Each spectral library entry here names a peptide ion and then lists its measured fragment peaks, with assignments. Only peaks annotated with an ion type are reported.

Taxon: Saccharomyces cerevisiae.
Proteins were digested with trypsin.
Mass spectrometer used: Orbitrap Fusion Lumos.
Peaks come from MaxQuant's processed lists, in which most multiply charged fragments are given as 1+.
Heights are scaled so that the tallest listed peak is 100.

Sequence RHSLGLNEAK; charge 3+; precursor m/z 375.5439
182.098 | 17 "b3-18^2+"
191.103 | 39 "b3^2+"
200.140 | 14 "y2-18"
201.123 | 14 "y2-17"
218.150 | 54 "y2"
226.083 | 17 "internal-NE-18"
228.134 | 14 "internal-LN"
244.093 | 40 "internal-NE"
276.156 | 30 "b5^2+"
277.140 | 11 "b2-17"
285.157 | 11 "internal-GLN"
294.168 | 81 "b2"
315.131 | 23 "internal-NEA"
329.182 | 31 "y3-18"
347.193 | 13 "y3"
353.203 | 12 "a3"
363.190 | 34 "b3-18"
381.200 | 96 "b3"
389.721 | 10 "b7^2+"
414.199 | 18 "internal-GLNE"
444.209 | 12 "y4-17"
461.236 | 53 "y4"
494.285 | 23 "b4"
551.306 | 92 "b5"
574.320 | 14 "y5"
631.342 | 100 "y6"
636.397 | 16 "a6"
664.390 | 29 "b6"
778.432 | 34 "b7"
Posterior probability: 99%

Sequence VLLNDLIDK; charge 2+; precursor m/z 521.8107
185.165 | 54 "a2"
199.181 | 8 "internal-LL-28"
201.124 | 4 "internal-DL-28"
213.160 | 25 "b2"
227.176 | 4 "internal-LL"
229.119 | 3 "internal-DL"
230.078 | 3 "internal-ND"
262.140 | 9 "y2"
343.162 | 18 "internal-LND"
375.225 | 8 "y3"
456.246 | 13 "internal-LLND"
488.308 | 6 "y4"
603.336 | 7 "y5"
700.351 | 3 "y6-17"
717.378 | 34 "y6"
830.462 | 100 "y7"
943.547 | 25 "y8"
Posterior probability: 99%

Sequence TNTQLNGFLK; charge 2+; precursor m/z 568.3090
216.098 | 42 "b2"
260.197 | 12 "y2"
464.287 | 14 "y4"
508.780 | 10 "y9-18^2+"
509.274 | 11 "y9-17^2+"
559.303 | 18 "precursor-18^2+"
559.797 | 13 "precursor-17^2+"
578.330 | 34 "y5"
691.414 | 66 "y6"
802.446 | 19 "y7-17"
819.473 | 37 "y7"
902.505 | 13 "y8-18"
920.521 | 100 "y8"
Posterior probability: 99%

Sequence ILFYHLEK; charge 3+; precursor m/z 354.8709
199.181 | 58 "a2"
227.176 | 13 "b2"
258.145 | 19 "y2-18"
276.156 | 19 "y2"
362.183 | 32 "internal-HLE-18"
380.194 | 16 "internal-HLE"
389.241 | 64 "y3"
414.214 | 59 "internal-YHL"
448.198 | 81 "internal-FYH"
508.289 | 10 "y4-18"
526.299 | 97 "y4"
543.257 | 22 "internal-YHLE"
561.282 | 26 "internal-LFYH"
689.363 | 100 "y5"
836.430 | 65 "y6"
Posterior probability: 99%

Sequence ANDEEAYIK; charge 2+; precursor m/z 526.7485
186.088 | 31 "b2"
260.197 | 42 "y2"
301.115 | 12 "b3"
423.260 | 26 "y3"
445.158 | 22 "internal-DEEA"
494.298 | 30 "y4"
623.341 | 58 "y5"
752.384 | 38 "y6"
867.411 | 100 "y7"
964.427 | 16 "y8-17"
981.455 | 12 "y8"
Posterior probability: 99%

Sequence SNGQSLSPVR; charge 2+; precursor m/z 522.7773
202.082 | 31 "b2"
259.104 | 22 "b3"
274.188 | 61 "y2"
371.241 | 24 "y3"
458.273 | 50 "y4"
571.357 | 27 "y5"
658.390 | 100 "y6"
843.468 | 61 "y8"
Posterior probability: 99%